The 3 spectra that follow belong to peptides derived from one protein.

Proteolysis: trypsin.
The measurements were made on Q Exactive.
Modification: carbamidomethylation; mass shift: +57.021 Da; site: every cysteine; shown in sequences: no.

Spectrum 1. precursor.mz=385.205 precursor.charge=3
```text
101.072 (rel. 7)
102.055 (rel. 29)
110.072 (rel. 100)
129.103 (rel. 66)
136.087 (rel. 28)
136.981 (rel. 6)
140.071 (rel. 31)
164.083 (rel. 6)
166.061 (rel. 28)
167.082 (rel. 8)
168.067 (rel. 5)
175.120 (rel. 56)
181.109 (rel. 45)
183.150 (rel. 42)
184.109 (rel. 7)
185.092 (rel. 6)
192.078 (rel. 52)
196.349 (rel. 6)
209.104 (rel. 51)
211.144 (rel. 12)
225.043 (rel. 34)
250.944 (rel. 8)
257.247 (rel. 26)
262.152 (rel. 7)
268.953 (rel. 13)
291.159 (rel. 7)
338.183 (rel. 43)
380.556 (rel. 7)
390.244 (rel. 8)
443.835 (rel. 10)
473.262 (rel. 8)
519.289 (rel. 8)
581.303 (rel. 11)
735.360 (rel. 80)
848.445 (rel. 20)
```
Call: AHPLSEEKSR
Posterior probability: 99%
Identified fragments: y1 (175.120), y2 (262.152), y3 (390.244), y4 (519.289), y6 (735.360), y7 (848.445), y8^2 (473.262), b2 (209.104), a2 (181.109), internal-PL-28 (183.150), internal-PL (211.144), immonium E (102.055), immonium H (110.072)

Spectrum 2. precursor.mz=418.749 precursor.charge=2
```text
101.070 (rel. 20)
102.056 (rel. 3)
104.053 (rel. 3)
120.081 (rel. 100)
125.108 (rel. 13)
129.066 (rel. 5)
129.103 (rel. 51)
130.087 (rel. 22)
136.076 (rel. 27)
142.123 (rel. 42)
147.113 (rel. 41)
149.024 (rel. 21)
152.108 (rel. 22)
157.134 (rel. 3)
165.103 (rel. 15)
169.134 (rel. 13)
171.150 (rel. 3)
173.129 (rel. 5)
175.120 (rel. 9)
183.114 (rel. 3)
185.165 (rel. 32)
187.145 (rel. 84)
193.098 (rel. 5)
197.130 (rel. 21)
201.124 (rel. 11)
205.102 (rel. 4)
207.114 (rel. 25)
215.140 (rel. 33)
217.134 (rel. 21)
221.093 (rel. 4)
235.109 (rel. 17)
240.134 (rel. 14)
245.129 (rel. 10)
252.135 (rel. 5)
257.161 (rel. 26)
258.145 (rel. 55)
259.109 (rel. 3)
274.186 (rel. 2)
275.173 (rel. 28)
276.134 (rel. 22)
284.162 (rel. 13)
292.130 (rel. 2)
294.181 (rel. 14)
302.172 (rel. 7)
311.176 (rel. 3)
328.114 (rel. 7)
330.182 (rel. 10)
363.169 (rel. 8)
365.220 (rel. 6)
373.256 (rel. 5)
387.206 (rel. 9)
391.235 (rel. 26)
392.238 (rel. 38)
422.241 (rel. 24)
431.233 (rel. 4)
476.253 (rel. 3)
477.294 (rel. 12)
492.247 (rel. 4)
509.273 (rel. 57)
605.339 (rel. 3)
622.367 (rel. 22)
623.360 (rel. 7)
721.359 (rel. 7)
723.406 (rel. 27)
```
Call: LTLSFQK
Posterior probability: 99%
Identified fragments: y1 (147.113), y2 (275.173), y3 (422.241), y4 (509.273), y6 (723.406), b2 (215.140), y1-18 (129.103), y1-17 (130.087), y2-18 (257.161), y2-17 (258.145), y4-17 (492.247), b2-18 (197.130), a2 (187.145), internal-LS-28 (173.129), internal-LS-18 (183.114), internal-LS (201.124), internal-SF-28 (207.114), internal-SF (235.109), internal-FQ (276.134), internal-TLS-18 (284.162), internal-TLS (302.172), internal-SFQ (363.169), internal-LSFQ (476.253), immonium Q (101.070), immonium F (120.081)

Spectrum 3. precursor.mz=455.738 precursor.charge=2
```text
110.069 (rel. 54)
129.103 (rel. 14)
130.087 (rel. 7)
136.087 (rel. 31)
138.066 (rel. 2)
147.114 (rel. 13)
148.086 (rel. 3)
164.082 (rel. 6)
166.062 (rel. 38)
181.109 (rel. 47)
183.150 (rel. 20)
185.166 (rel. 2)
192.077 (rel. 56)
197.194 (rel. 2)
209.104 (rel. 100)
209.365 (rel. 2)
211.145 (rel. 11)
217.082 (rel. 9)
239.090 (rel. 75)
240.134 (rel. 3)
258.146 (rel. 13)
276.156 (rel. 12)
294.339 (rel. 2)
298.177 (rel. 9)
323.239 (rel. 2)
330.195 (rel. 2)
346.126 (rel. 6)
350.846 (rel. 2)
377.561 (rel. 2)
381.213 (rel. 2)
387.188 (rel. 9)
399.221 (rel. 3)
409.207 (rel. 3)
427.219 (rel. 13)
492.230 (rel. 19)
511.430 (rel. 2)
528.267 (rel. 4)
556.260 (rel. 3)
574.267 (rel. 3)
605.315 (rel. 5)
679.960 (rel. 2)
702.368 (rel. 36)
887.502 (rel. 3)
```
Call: AHPLSEEK
Posterior probability: 99%
Identified fragments: y1 (147.114), y2 (276.156), y4 (492.230), y5 (605.315), y6 (702.368), b2 (209.104), y1-18 (129.103), y1-17 (130.087), y2-18 (258.146), y3-18 (387.188), a2 (181.109), internal-PL-28 (183.150), internal-PL (211.145), internal-SE (217.082), internal-PLS (298.177), internal-SEE (346.126), internal-PLSE (427.219), internal-PLSEE (556.260), immonium H (110.069)

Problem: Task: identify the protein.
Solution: Uncharacterized protein (FUT82_10420, A0A0B7GTD6, Treponema phagedenis).

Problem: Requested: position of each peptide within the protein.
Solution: LTLSFQK (72-78), AHPLSEEK (171-178), AHPLSEEKSR (171-180).

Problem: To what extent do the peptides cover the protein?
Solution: That is 17 of 193 residues, so 9%.